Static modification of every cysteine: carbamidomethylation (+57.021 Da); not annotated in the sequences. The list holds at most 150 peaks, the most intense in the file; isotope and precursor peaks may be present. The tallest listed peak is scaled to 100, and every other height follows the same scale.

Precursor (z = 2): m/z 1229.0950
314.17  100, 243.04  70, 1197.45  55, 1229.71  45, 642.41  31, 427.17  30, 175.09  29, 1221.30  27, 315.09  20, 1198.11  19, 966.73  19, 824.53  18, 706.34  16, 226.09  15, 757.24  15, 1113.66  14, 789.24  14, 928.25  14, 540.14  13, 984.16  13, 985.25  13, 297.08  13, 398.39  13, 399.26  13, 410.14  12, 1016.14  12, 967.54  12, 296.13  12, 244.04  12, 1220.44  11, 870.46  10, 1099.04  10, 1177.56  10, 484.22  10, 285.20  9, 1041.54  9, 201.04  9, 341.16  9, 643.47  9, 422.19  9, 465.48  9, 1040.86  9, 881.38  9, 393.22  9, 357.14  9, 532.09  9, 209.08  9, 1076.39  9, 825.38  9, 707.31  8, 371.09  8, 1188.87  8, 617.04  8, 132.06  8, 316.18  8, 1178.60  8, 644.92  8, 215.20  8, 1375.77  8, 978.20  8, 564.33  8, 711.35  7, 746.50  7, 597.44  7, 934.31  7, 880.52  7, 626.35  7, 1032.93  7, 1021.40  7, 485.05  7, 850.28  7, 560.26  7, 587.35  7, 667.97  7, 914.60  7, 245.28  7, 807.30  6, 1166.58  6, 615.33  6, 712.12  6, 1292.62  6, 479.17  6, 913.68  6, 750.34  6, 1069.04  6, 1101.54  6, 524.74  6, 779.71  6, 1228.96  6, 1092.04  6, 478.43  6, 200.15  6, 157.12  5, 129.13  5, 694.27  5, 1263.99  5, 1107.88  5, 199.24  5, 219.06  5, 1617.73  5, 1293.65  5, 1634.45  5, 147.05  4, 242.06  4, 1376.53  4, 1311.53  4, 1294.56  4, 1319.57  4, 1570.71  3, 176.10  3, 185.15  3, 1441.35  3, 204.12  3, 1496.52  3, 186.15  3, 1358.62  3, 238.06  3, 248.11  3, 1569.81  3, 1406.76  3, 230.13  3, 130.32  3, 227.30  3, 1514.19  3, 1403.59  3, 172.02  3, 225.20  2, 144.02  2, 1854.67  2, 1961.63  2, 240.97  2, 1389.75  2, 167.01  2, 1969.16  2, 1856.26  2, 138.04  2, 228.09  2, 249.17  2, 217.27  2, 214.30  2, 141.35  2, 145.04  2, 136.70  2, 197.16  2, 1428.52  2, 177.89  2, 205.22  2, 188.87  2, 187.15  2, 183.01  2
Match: NQAILGNIGHFDNEIDM[Oxidation]AALER [almost certain]
Modified residues: oxidation on M17; Theoretical neutral mass: 2456.1754 Da; Mass error: +0.0 ppm; Intensity explained: 33%; Cleavages seen: 13 of 21; Residues the ladder does not order: N1-Q2, H10-F11, N13-E14, I15-D16, M17-E21
Labelled peaks:
  157.12 y1-H2O
  175.09 y1
  215.20 a2
  225.20 b2-H2O
  226.09 b2-NH3
  243.04 b2
  296.13 b3-H2O
  297.08 b3-NH3
  314.17 b3
  410.14 b4-NH3
  427.17 b4
  540.14 b5
  597.44 b6
  694.27 b7-NH3
  706.34 y6
  707.31 y6+i
  711.35 b7
  824.53 b8
  825.38 b8+i
  881.38 b9
  934.31 y8
  1016.14 y18²⁺
  1099.04 y20-H2O²⁺
  1177.56 y10
  1178.60 y10+i
  1292.62 y11
  1293.65 y11+i

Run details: The sample material stems from Mycolicibacterium smegmatis. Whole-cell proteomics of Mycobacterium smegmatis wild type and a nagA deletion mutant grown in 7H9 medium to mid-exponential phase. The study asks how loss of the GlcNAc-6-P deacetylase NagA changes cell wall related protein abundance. The sample: material: whole cells; medium: Middlebrook 7H9; time: mid-exponential phase (OD600 0.8); genotype: nagA deletion mutant. The proteins underwent trypsin digestion. The spectra were recorded on Orbitrap Fusion. Low-resolution MS/MS; allow 0.5 m/z on fragment masses.